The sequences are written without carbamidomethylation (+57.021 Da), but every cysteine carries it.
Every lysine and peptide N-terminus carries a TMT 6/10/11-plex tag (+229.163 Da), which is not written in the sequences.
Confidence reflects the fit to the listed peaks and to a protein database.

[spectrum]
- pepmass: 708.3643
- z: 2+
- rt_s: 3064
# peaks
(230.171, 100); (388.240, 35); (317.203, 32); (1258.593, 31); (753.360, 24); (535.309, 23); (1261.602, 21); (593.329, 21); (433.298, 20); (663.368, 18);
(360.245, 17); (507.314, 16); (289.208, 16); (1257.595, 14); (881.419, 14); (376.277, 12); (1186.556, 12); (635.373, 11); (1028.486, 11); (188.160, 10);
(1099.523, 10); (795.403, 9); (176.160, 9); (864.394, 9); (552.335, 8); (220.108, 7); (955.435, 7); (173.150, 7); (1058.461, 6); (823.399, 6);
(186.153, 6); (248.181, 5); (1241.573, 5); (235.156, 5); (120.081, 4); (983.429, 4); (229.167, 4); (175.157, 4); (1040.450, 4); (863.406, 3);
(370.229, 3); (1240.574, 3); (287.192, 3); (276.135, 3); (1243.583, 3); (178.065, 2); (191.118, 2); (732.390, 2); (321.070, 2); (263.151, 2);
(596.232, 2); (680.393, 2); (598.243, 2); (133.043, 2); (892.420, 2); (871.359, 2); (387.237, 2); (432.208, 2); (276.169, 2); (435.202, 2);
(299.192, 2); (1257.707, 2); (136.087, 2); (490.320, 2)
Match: SAFQCCGK
Confidence: 99%
Monoisotopic mass: 1414.7103 Da | Precursor error: +2.7 ppm | Bond coverage: 7 of 7 | Source protein: Tetraspanin-2 (Tspan2, Q922J6) | Location: 147-154 | Protein's organism: Mus musculus | Observed mass: 1414.714 Da | Cleavage: one end was not made by the enzyme | Stretches of unproven order: none
Interpreted peaks: 120.081 -> imm(F) | 133.043 -> imm(C(cam)) | 230.171 -> intact tag | 276.135 -> internal FQ | 289.208 -> a1 | 317.203 -> b1 | 321.070 -> internal CC | 360.245 -> a2 | 370.229 -> b2-H2O | 376.277 -> y1 | 388.240 -> b2 | 433.298 -> y2 | 507.314 -> a3 | 535.309 -> b3 | 593.329 -> y3 | 635.373 -> a4 | 663.368 -> b4 | 753.360 -> y4 | 795.403 -> a5 | 823.399 -> b5 | 864.394 -> y5-NH3 | 881.419 -> y5 | 955.435 -> a6 | 983.429 -> b6 | 1028.486 -> y6 | 1040.450 -> b7 | 1099.523 -> y7

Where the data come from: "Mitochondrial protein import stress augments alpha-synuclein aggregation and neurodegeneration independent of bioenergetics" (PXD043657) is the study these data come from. Sample from Mus musculus. Recorded for this sample: material: spinal cord, Triton X-100 insoluble fraction; extract: 0.5% Triton X-100 insoluble fraction. Digest: trypsin. Instrument used: Orbitrap Fusion Lumos.